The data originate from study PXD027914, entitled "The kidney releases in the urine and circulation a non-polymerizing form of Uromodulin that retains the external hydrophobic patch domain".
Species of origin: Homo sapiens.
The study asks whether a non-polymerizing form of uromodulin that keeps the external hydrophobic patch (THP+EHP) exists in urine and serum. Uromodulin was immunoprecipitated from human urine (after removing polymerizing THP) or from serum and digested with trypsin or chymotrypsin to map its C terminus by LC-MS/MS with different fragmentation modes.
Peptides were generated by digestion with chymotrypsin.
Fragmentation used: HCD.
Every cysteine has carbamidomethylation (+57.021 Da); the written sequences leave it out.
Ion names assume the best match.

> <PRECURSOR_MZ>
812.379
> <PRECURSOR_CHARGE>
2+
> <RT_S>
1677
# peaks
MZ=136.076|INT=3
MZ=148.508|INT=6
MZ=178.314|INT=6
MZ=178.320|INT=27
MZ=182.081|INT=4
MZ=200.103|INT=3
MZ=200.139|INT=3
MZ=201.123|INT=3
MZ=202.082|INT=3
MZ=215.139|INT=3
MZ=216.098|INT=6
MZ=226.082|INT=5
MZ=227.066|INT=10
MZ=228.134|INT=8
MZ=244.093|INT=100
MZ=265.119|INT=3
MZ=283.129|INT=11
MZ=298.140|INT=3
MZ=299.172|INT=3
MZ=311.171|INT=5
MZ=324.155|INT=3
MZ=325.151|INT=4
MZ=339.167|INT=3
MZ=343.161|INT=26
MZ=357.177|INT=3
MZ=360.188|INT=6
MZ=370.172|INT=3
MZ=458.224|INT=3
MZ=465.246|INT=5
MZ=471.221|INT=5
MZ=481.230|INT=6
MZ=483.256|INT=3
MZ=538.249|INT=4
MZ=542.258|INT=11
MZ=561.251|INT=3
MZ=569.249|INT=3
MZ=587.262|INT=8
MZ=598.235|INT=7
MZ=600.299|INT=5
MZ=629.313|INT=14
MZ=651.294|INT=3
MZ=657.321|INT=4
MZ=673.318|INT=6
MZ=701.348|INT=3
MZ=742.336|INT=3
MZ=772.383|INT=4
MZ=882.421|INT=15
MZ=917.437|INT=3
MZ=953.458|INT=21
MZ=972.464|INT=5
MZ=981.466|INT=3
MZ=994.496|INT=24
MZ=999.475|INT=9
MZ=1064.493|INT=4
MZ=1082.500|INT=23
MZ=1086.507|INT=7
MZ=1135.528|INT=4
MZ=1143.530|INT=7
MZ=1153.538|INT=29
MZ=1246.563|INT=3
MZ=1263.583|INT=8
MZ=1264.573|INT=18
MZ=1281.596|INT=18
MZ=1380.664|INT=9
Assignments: 182.081 (y1 +Y), 283.129 (y2 +T), 481.230 (y4 +PT), 538.249 (y5 +G), 882.421 (y8 +KES), 953.458 (y9 +A), 1082.500 (y10 +E), 1153.538 (y11 +A), 1281.596 (y12 +Q), 1380.664 (y13 +V), 244.093 (b2 +DQ), 343.161 (b3 +V), 471.221 (b4 +Q), 542.258 (b5 +A), 742.336 (b7 +EA), 999.475 (b9 +KE), 1086.507 (b10 +S), 1143.530 (b11 +G), 265.119 (y2-H2O), 1064.493 (y10-H2O), 1135.528 (y11-H2O), 1263.583 (y12-H2O), 1264.573 (y12-NH3), 226.082 (b2-H2O), 227.066 (b2-NH3), 325.151 (b3-H2O), 981.466 (b9-H2O), 216.098 (a2), 200.103 (int. QA), 200.139 (int. AK), 228.134 (int. QV), 299.172 (int. VQA), 357.177 (int. GPTT), 458.224 (int. EAKE), 136.076 (Imm-Y)
Interpretation: DQVQAEAKESGPTTY
Match probability: 99%
Close rivals: none in contention
Modified residues: none
Formula: C68H106N18O28
Matched intensity: 70%
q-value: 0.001
Residues the ladder does not order: D1-Q2, K8-E9, P12-T13